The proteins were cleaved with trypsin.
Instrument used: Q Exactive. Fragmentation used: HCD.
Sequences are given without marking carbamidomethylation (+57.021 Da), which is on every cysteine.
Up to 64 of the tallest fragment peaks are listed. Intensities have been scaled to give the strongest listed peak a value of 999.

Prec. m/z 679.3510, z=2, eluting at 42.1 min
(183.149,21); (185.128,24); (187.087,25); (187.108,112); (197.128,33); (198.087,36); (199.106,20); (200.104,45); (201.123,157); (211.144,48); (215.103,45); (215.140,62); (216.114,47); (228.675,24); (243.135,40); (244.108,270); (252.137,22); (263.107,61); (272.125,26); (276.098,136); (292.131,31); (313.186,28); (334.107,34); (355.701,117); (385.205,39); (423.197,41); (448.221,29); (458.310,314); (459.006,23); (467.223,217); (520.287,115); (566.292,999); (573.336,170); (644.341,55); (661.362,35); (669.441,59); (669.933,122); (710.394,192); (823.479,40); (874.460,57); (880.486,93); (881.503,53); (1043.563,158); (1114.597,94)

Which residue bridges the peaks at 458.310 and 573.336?
The spacing comes out at 115.026. That corresponds to aspartate (D), residue mass 115.027.

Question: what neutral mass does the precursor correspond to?
A neutral mass of 1356.687 Da follows from (m/z − 1.00728) × 2.

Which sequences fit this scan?
GWAYGIHDGLLR
Reliability: high, 90%
Close rivals: none found

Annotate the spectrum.
216.114 -> a2; 244.108 -> b2; 292.131 -> int. AYG; 355.701 -> y6^2; 423.197 -> int. GIHD; 458.310 -> y4; 573.336 -> y5; 710.394 -> y6; 823.479 -> y7; 1043.563 -> y9; 1114.597 -> y10

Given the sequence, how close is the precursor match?
-4.7 ppm, based on a calculated m/z of 679.3542.

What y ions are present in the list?
y4, y5, y6, y7, y9 and y10.

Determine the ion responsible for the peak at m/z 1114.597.
m/z 1114.597 is assigned as y10, that is, the last 10 residues (AYGIHDGLLR), charge 1+.